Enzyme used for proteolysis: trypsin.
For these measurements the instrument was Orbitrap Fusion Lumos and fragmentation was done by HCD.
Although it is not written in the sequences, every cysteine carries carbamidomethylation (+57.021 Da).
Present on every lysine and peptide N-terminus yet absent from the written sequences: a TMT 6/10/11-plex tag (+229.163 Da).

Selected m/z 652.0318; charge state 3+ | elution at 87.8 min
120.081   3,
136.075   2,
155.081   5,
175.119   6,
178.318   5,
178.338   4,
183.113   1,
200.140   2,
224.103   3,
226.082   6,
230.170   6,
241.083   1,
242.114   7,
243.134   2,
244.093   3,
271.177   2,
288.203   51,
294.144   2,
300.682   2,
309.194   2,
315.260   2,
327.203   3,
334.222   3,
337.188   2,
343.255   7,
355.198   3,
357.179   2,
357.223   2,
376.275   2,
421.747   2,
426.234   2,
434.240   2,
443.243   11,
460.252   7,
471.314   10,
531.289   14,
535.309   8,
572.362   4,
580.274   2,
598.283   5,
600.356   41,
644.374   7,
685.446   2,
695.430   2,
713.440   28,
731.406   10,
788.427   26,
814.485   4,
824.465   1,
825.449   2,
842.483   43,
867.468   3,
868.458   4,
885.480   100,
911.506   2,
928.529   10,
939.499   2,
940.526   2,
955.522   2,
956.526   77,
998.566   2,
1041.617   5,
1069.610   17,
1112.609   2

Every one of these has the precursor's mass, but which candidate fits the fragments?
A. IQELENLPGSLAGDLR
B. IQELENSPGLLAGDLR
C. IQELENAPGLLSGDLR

Best fit: A
Matches (b and y ions) = 18 for A, 14 for B and 11 for C.

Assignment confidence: 99%
Labelled peaks:
  175.119 y(1)+
  288.203 y(2)+
  460.252 y(4)+
  531.289 y(5)+
  644.374 y(6)+
  731.406 y(7)+
  788.427 y(8)+
  885.480 y(9)+
  443.243 y(9)++
  998.566 y(10)+
  1112.609 y(11)+
  343.255 b(1)+
  471.314 b(2)+
  600.356 b(3)+
  713.440 b(4)+
  842.483 b(5)+
  956.526 b(6)+
  1069.610 b(7)+
  271.177 y(2)-NH3+
  867.468 y(9)-H2O+
  868.458 y(9)-NH3+
  434.240 y(9)-H2O++
  695.430 b(4)-H2O+
  824.465 b(5)-H2O+
  939.499 b(6)-NH3+
  315.260 a(1)+
  572.362 a(3)+
  685.446 a(4)+
  814.485 a(5)+
  928.529 a(6)+
  1041.617 a(7)+
  155.081 internal-PG
  224.103 internal-PGS-H2O
  226.082 internal-EN-H2O
  242.114 internal-PGS
  243.134 internal-EL
  244.093 internal-EN
  355.198 internal-LPGS
  357.179 internal-LEN
  426.234 internal-PGSLA
  230.170 tag ion